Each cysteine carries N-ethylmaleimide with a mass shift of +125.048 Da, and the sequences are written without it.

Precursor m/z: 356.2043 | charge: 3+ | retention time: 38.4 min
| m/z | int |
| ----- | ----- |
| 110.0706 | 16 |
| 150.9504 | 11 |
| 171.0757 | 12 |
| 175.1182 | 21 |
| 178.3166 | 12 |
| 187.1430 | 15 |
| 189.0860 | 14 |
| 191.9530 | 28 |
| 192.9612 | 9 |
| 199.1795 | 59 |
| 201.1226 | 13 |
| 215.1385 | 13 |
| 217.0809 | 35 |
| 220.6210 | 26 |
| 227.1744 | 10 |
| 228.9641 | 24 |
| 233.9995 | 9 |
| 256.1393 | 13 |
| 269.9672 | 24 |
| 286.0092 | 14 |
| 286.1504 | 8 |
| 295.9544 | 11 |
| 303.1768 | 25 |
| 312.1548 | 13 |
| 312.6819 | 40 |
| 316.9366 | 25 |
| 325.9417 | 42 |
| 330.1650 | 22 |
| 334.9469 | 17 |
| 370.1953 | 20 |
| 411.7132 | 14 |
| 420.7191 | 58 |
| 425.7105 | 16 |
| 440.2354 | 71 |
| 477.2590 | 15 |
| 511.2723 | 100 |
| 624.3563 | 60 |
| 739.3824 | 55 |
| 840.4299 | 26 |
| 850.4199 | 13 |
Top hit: LLTDLAHQR, probability 99%
Modifications: none; Formula: C46H79N15O14; Precursor mass error: -1.9 ppm; Matched intensity: 73%; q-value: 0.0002; Order not fixed by the main ion series: none
Explained peaks: 511.2723 y4; 440.2354 y3; 624.3563 y5; 199.1795 a2; 420.7191 y7++; 739.3824 y6; 312.6819 y5++; 217.0809 TD internal; 840.4299 y7; 220.6210 y3++; 303.1768 y2; 330.1650 LTD internal; 175.1182 y1; 370.1953 y6++; 110.0706 Imm-H; 187.1430 LT-CO internal; 477.2590 y8++; 189.0860 TD-CO internal; 411.7132 y7-H2O++; 256.1393 y4++; 312.1548 LTD-H2O internal; 215.1385 LT internal; 227.1744 b2; 286.1504 y2-NH3

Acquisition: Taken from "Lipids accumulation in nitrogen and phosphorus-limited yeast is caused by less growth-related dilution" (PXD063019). The study's record names Yarrowia lipolytica and Rhodotorula toruloides. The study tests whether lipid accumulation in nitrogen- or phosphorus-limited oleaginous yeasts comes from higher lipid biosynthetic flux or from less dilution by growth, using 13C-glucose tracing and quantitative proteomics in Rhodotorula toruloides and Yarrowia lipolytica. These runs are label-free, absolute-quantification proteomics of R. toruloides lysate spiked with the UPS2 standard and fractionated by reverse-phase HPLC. Sample details: strain: IFO0880; material: cells; method: label-free data-dependent acquisition, Orbitrap Fusion Lumos. Proteins were cut into peptides with trypsin. Fragmentation: HCD.